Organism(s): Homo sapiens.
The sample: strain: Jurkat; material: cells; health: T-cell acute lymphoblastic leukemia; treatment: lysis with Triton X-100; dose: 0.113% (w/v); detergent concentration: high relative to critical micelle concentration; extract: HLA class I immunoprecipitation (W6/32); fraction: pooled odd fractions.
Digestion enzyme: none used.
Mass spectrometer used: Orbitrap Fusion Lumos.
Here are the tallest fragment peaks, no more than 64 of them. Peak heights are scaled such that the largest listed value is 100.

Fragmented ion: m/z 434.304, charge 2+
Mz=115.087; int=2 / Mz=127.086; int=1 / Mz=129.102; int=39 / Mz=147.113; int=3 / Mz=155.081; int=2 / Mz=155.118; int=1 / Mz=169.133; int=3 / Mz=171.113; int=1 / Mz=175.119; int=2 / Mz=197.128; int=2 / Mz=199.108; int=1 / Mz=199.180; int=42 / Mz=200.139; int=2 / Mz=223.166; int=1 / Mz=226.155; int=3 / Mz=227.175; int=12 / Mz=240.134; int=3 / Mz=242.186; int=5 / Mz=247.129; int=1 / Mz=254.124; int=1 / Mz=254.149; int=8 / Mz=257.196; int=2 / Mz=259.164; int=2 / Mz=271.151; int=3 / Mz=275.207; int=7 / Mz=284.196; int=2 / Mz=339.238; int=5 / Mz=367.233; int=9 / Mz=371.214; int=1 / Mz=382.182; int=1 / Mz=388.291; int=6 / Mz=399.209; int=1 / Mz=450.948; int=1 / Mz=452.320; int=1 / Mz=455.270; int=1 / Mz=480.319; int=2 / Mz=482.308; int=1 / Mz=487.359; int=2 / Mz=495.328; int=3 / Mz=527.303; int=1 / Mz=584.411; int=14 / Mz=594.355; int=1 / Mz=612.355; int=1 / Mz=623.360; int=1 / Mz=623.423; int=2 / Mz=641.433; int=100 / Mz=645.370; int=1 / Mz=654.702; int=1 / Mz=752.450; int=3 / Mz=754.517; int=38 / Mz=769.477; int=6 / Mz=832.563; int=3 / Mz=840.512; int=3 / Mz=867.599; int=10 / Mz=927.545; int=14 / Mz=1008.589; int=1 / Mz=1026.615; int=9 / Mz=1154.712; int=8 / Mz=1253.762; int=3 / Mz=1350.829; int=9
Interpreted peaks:
y1 +K 147.113
y2 +K 275.207
y3 +L 388.291
y4 +V 487.359
y5 +P 584.411
y6 +G 641.433
y7 +L 754.517
b2 +LL 227.175
b3 +G 284.196
b5 +PV 480.319
y1-H2O 129.102
y2-H2O 257.196
a2 199.180
a5 452.320
precursor 867.599
int GP-CO 127.086
int GP 155.081
int PV-CO 169.133
int LG 171.113
int PV 197.128
int LK 242.186
int GPV 254.149
int LGPV 367.233
First choice: LLGPVLKK (high, 99%)
Elemental formula: C42H78N10O9 | Cleavages seen: 7 of 7 | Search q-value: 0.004 | Protein: Inositol hexakisphosphate kinase 2 (IP6K2, Q9UHH9) | Measured neutral mass: 866.593 Da | Order not fixed by the main ion series: none